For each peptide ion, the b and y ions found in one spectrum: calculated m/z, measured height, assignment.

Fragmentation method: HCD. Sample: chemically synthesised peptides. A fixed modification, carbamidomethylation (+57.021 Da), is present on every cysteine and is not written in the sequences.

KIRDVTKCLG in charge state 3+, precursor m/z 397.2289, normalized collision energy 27
189.123 70 y2
257.161 60 b4^2
349.154 50 y3
357.219 999 b6^2
421.266 60 b7^2
474.750 70 y8^2
477.249 30 y4
501.282 70 b8^2
513.314 10 b4
531.292 380 y9^2
578.297 30 y5
677.365 20 y6
713.430 50 b6

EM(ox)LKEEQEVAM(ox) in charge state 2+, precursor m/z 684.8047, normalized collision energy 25
166.053 819 y1
237.090 999 y2
277.085 40 b2
336.159 110 y3
390.169 20 b3
465.201 40 y4
517.229 130 b8^2
518.264 10 b4
566.763 100 b9^2
593.260 40 y5
602.282 50 b10^2
620.283 20 y10^2
647.307 30 b5
904.408 50 b7
979.440 30 y8
1033.451 130 b8
1092.524 40 y9
1132.519 290 b9
1203.556 210 b10

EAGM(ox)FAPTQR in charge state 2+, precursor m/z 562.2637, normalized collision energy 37
175.119 140 y1
201.087 30 b2
258.108 70 b3
303.178 30 y2
404.225 40 y3
405.144 20 b4
501.278 999 y4
572.315 470 y5
719.383 490 y6
923.440 30 y8

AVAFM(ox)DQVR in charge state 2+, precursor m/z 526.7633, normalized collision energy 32
171.113 939 b2
175.119 180 y1
242.150 310 b3
274.187 80 y2
332.658 110 y5^2
389.218 20 b4
402.246 200 y3
406.192 470 y6^2
441.711 170 y7^2
491.245 40 y8^2
517.273 410 y4
664.308 699 y5
811.377 460 y6
882.414 999 y7
981.482 10 y8